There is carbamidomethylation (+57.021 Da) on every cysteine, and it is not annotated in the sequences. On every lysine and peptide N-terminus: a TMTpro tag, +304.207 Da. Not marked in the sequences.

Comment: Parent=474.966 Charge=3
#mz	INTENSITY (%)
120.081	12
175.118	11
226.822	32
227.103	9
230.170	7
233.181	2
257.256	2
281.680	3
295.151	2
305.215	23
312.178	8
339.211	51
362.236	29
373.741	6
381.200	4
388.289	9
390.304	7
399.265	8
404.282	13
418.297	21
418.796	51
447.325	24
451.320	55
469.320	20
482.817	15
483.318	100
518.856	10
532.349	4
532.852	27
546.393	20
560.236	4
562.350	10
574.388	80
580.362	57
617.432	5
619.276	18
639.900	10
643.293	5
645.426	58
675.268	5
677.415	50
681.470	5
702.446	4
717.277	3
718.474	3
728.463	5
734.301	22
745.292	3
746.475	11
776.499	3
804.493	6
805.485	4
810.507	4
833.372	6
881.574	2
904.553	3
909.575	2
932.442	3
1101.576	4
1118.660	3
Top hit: LGVATPEK
Assignment confidence: confident, 99%
Molecular formula: C52[13C]14H113N11[15N]4O18; Backbone bonds with an ion: 6 of 7; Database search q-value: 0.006; Neutral mass: 1421.876 Da; Order not fixed by the main ion series: G2-V3
What each peak is:
* 451.320 = y1
* 580.362 = y2
* 677.415 = y3
* 339.211 = y3++
* 418.297 = b1
* 574.388 = b3
* 645.426 = b4
* 746.475 = b5
* 562.350 = y2-H2O
* 281.680 = y2-H2O++
* 728.463 = b5-H2O
* 390.304 = a1
* 447.325 = a2
* 546.393 = a3
* 617.432 = a4
* 718.474 = a5
* 227.103 = internal PE
* 305.215 = tag ion
Probably co-isolated: VKEVVDFCHR (4+), giving y1 175.118, y2 312.178, y4 619.276, y5 734.301, y6 833.372, y7 932.442

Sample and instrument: Proteolytic enzyme: trypsin. Acquired on Orbitrap Fusion Lumos.